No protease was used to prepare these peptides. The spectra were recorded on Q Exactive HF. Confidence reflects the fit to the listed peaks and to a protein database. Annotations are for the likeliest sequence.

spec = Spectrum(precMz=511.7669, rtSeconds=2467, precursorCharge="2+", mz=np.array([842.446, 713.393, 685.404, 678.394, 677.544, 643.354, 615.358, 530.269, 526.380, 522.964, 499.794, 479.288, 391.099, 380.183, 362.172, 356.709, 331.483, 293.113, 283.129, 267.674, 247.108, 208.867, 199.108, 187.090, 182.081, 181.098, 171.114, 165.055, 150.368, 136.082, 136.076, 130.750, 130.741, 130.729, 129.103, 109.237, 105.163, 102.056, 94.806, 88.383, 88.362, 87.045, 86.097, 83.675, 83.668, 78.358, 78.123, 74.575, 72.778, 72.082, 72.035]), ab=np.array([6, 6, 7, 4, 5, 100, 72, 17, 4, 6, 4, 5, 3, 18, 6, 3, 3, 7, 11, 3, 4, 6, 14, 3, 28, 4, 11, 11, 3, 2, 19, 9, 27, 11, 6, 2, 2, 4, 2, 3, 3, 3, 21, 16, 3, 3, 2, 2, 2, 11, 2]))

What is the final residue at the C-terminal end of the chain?
Tyrosine, symbol Y.

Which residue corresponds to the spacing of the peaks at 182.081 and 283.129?
Gap of 101.048 observed, consistent with residue mass 101.048 for threonine (T).

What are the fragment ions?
[(182.081, "y1"), (283.129, "y2"), (380.183, "y3"), (530.269, "b5"), (643.354, "b6"), (362.172, "y3-H2O"), (615.358, "a6"), (171.114, "internal-PT-CO"), (181.098, "internal-PT-H2O"), (199.108, "internal-PT"), (86.097, "imm(L/I)"), (136.076, "imm(Y)")]

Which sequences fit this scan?
TQRGSIPTY
Certainty: confident

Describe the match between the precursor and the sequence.
Computed m/z 511.7669, giving 0.0 ppm error.

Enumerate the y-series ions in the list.
y1, y2 and y3.